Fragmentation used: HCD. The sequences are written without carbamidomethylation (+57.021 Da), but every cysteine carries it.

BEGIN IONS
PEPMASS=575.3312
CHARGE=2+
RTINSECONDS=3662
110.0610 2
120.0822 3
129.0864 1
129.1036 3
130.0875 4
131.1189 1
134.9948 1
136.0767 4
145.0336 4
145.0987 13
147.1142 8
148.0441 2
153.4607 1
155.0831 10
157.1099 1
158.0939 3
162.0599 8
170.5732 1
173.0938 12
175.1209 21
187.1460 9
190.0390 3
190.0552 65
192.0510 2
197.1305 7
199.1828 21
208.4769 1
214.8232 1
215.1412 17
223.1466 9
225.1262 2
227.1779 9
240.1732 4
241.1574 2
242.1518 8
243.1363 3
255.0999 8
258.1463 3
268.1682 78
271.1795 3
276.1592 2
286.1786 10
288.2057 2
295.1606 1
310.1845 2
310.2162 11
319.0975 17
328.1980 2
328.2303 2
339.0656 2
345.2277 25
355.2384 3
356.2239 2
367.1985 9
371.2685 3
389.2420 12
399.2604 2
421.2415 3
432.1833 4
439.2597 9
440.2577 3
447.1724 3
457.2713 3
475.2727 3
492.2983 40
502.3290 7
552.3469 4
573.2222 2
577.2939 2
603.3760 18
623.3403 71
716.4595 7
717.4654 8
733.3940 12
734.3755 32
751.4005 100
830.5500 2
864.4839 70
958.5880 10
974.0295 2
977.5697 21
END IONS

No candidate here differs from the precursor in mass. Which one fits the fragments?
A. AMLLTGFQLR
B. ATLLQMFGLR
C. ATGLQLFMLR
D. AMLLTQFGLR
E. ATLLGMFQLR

Selected: B, ATLLQMFGLR.

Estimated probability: 99%
Marked peaks: [(751.4005, "y(6)"), (268.1682, "b(3)-18"), (623.3403, "y(5)"), (864.4839, "y(7)"), (492.2983, "y(4)"), (734.3755, "y(6)-17"), (345.2277, "y(3)"), (175.1209, "y(1)"), (977.5697, "y(8)"), (199.1828, "internal LL-28"), (215.1412, "internal TL"), (145.0987, "a(2)"), (173.0938, "b(2)"), (286.1786, "b(3)"), (155.0831, "b(2)-18"), (187.1460, "internal TL-28"), (227.1779, "internal LL"), (242.1518, "internal LQ"), (197.1305, "internal TL-18"), (355.2384, "internal LLQ"), (120.0822, "imm F"), (475.2727, "y(4)-17"), (371.2685, "a(4)"), (158.0939, "y(1)-17"), (271.1795, "y(2)-17"), (328.1980, "y(3)-17"), (399.2604, "b(4)"), (288.2057, "y(2)"), (157.1099, "y(1)-18")]